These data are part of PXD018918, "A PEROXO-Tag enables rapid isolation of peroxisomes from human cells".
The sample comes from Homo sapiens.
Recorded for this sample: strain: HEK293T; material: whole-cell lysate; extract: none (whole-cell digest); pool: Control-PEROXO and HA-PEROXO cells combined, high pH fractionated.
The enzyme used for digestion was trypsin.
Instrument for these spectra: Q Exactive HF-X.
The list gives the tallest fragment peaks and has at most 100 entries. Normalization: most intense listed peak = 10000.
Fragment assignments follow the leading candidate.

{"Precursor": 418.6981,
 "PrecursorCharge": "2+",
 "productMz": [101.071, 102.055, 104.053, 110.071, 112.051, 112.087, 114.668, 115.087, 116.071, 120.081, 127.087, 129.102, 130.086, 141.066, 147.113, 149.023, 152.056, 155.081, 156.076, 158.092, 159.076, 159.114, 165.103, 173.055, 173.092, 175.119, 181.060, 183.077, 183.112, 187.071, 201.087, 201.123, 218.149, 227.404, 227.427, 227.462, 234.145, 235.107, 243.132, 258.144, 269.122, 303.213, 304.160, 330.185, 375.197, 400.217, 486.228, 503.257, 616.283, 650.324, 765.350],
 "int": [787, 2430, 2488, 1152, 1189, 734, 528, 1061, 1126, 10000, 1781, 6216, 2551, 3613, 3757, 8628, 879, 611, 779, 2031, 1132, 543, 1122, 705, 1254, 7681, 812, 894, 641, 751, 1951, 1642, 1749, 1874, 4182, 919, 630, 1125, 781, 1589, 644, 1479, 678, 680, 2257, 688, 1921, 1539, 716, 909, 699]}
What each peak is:
| m/z | ion |
|---|---|
| 175.119 | y1 |
| 304.160 | y2 |
| 375.197 | y3 |
| 503.257 | y4 |
| 650.324 | y5 |
| 765.350 | y6 |
| 187.071 | b2 |
| 158.092 | y1-NH3 |
| 486.228 | y4-NH3 |
| 159.076 | a2 |
| 101.071 | imm Q |
| 102.055 | imm E |
| 112.087 | imm R-NH3 |
| 120.081 | imm F |
What it could be:
#1 ADFQAER: 99%
Molecular formula: C35H53N11O13 | Bond coverage: 6 of 6 | Protein: NF-kappa-B essential modulator (IKBKG, Q9Y6K9) | Protein positions: 310-316 | Observed mass: 835.382 Da | Residues the ladder does not order: none